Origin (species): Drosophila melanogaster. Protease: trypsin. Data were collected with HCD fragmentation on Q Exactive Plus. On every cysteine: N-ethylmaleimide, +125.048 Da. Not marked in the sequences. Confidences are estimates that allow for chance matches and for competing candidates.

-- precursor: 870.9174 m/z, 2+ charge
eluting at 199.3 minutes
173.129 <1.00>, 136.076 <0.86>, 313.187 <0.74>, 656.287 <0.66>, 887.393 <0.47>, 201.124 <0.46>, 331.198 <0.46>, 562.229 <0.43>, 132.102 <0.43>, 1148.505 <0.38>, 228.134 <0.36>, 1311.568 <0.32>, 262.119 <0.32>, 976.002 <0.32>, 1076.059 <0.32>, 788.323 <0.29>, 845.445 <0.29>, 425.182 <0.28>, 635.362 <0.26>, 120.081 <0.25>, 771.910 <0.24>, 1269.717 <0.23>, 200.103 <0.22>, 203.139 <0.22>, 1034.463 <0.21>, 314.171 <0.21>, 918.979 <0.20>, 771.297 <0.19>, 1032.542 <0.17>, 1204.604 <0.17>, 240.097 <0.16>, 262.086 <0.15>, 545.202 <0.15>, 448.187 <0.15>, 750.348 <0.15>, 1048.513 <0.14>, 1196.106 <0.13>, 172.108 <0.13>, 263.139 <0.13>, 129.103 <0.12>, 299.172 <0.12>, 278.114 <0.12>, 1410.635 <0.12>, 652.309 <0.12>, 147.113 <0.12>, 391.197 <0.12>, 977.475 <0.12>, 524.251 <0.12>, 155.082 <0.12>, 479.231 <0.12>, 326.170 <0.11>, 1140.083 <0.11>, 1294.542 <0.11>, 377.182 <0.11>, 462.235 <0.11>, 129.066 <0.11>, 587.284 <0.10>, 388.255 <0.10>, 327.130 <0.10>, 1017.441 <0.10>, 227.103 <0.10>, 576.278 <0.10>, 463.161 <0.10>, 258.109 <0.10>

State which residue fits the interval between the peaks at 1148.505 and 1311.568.
Observed 163.063, residue mass 163.063, matched to tyrosine (Y).

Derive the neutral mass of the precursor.
The neutral mass is 1739.820 Da, from (m/z − 1.00728) × 2.

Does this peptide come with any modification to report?
Yes, the peptide carries oxidation on M4.

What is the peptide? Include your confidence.
VSNM[Oxidation]NPEVFNYVQAL
Match confidence: almost certain

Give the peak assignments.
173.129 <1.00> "?", 136.076 <0.86> "imm. Y", 313.187 <0.74> "y3-H2O", 656.287 <0.66> "?", 887.393 <0.47> "b8", 201.124 <0.46> "?", 331.198 <0.46> "y3", 562.229 <0.43> "b5", 132.102 <0.43> "y1", 1148.505 <0.38> "b10", 228.134 <0.36> "?", 1311.568 <0.32> "b11", 262.119 <0.32> "?", 976.002 <0.32> "?", 1076.059 <0.32> "?", 788.323 <0.29> "b7", 845.445 <0.29> "?", 425.182 <0.28> "int FNY", 635.362 <0.26> "?", 120.081 <0.25> "imm. F", 771.910 <0.24> "?", 1269.717 <0.23> "?", 200.103 <0.22> "?", 203.139 <0.22> "y2", 1034.463 <0.21> "b9", 314.171 <0.21> "y3-NH3", 918.979 <0.20> "?", 771.297 <0.19> "b7-NH3", 1032.542 <0.17> "?", 1204.604 <0.17> "?", 240.097 <0.16> "?", 262.086 <0.15> "?", 545.202 <0.15> "b5-NH3", 448.187 <0.15> "b4", 750.348 <0.15> "int PEVFNY", 1048.513 <0.14> "?", 1196.106 <0.13> "?", 172.108 <0.13> "?", 263.139 <0.13> "?", 129.103 <0.12> "?", 299.172 <0.12> "int VQA", 278.114 <0.12> "?", 1410.635 <0.12> "b12", 652.309 <0.12> "?", 147.113 <0.12> "?", 391.197 <0.12> "int YVQ", 977.475 <0.12> "?", 524.251 <0.12> "int VFNY", 155.082 <0.12> "?", 479.231 <0.12> "?", 326.170 <0.11> "int PEV", 1140.083 <0.11> "?", 1294.542 <0.11> "b11-NH3", 377.182 <0.11> "int NYV", 462.235 <0.11> "int YVQA", 129.066 <0.11> "?", 587.284 <0.10> "int PEVFN", 388.255 <0.10> "?", 327.130 <0.10> "?", 1017.441 <0.10> "b9-NH3", 227.103 <0.10> "?", 576.278 <0.10> "?", 463.161 <0.10> "int SNM[Oxidation]N", 258.109 <0.10> "?"

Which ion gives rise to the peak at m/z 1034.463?
The ion at m/z 1034.463 is b9, corresponding to the first 9 residues (VSNMNPEVF), charge 1+.

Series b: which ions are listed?
b4, b5, b7, b8, b9, b10, b11 and b12.

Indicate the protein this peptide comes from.
FI03275p (CG32164-RA, B5RIL6), residues 1106 to 1120; number of other genes with the same peptide: 2.